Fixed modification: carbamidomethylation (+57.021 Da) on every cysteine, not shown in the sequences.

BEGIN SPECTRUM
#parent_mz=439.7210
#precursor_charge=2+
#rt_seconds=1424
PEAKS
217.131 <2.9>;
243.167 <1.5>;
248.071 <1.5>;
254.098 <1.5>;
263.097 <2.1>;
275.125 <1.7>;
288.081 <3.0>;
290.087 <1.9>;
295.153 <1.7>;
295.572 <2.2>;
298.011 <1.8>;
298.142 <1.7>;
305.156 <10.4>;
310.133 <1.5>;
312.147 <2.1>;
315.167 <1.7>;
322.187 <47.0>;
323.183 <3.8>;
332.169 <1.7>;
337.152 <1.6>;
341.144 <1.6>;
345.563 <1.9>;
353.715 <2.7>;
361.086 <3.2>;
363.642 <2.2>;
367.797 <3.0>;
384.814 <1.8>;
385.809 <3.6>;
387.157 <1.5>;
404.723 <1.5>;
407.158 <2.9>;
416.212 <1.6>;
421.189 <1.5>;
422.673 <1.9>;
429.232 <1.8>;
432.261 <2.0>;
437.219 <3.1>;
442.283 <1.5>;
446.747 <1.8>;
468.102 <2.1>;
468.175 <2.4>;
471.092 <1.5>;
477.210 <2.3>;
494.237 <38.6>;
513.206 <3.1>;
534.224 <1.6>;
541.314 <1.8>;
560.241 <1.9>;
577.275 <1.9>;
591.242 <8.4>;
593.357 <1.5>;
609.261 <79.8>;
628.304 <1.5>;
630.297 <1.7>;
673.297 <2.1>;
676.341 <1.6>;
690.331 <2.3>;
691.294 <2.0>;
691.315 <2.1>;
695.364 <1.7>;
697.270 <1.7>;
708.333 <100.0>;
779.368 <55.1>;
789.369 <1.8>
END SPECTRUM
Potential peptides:
- VAVDGDFR (prob. 0.99)
Mods: none; Chemical formula: C38H59N11O13; Matched intensity: 75%; Bond coverage: 6 of 7; Protein: ATP-grasp domain protein (CCNA_03848, A0A0H3CDC5); Location: 197-204; Taxon: Caulobacter vibrioides; Precursor neutral mass: 877.427 Da
Peak annotations: [(288.08, "internal DGD"), (305.16, "y2-17"), (322.19, "y2"), (437.22, "y3"), (477.21, "y4-17"), (494.24, "y4"), (609.26, "y5"), (690.33, "y6-18"), (708.33, "y6"), (779.37, "y7")]

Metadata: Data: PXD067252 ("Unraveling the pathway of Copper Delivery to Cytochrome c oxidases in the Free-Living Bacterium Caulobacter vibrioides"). The sample under study is from Caulobacter vibrioides NA1000. Conditions of this sample: strain: NA1000; material: whole cells. Protease: trypsin. Instrument: timsTOF Pro.